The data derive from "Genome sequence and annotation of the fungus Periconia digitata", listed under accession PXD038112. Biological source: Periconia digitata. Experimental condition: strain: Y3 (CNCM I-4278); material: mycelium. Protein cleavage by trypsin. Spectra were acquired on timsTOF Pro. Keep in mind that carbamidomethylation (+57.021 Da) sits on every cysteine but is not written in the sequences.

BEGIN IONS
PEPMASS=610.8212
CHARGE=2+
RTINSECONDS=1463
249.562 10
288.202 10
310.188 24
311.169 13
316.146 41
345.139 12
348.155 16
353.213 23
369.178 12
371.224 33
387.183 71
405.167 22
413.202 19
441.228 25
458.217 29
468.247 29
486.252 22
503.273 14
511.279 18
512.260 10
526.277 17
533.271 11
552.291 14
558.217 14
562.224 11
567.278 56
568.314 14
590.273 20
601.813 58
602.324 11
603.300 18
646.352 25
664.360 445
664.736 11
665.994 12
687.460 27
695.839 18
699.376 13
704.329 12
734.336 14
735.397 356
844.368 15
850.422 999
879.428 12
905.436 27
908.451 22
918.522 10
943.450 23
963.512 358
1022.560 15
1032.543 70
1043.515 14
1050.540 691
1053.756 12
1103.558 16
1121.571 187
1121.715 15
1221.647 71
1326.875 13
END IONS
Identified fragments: 850.42 [y8] | 1050.54 [y10] | 664.36 [y6] | 963.51 [y9] | 735.40 [y7] | 1121.57 [y11] | 387.18 [internal-ASLD] | 601.81 [parent-H2O 2+] | 316.15 [internal-SLD] | 371.22 [b4] | 468.25 [b5-H2O] | 646.35 [y6-H2O] | 353.21 [b4-H2O] | 943.45 [b10-H2O] | 486.25 [b5] | 1103.56 [y11-H2O] | 348.16 [internal-PYS] | 552.29 [y11-H2O 2+]
Possible peptides:
1. VASLDAPYSGLK (confidence 0.99)
Modifications: none; Chemical formula: C55H89N13O18; Precursor mass error: -13.9 ppm; Protein match: Dipeptidyl-peptidase V (PDIGIT_LOCUS14512, A0A9W4XWS1); Location: 123-134; Species: Periconia digitata; Measured neutral mass: 1219.628 Da